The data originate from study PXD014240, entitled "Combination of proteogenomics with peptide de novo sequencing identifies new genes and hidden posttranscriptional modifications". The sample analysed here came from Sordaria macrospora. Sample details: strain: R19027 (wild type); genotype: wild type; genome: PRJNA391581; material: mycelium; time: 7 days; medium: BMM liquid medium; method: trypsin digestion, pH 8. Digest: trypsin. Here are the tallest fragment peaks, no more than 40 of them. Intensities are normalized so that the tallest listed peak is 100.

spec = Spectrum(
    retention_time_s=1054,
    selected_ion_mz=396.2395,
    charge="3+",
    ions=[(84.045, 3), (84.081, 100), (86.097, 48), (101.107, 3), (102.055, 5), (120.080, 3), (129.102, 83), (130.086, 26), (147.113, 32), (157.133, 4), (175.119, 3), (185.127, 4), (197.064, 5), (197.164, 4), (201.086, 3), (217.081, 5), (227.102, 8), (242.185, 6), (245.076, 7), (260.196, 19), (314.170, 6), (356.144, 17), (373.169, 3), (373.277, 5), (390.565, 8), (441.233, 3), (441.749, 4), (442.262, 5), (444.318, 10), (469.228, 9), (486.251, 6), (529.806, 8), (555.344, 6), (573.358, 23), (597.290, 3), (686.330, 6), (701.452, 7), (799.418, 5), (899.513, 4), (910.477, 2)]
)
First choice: KDELKEAILK [near certain]
Mods: none
Explained intensity: 92%
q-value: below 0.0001
From protein: Gelsolin (SMACR_02222, A0A8S8ZRN0)
Position in protein: 675-684
Protein's organism: Sordaria macrospora
Measured neutral mass: 1185.697 Da
Residues the ladder does not order: D2-E3
Annotated peaks: [(84.045, "immonium E-H2O"), (84.081, "immonium K-NH3"), (86.097, "immonium L/I"), (101.107, "a1"), (102.055, "immonium E"), (129.102, "y1-H2O"), (130.086, "y1-NH3"), (147.113, "y1"), (157.133, "int. AI-CO"), (185.127, "int. AI"), (201.086, "int. EA"), (217.081, "int. DE-CO"), (227.102, "b2-NH3"), (242.185, "y2-H2O"), (245.076, "int. DE"), (260.196, "y2"), (314.170, "int. EAI"), (356.144, "b3-NH3"), (373.169, "b3"), (373.277, "y3"), (390.565, "prec-NH3(3+)"), (442.262, "int. LKEA"), (444.318, "y4"), (469.228, "b4-NH3"), (486.251, "b4"), (529.806, "y9(2+)"), (555.344, "y5-H2O"), (573.358, "y5"), (701.452, "y6"), (910.477, "b8-NH3")]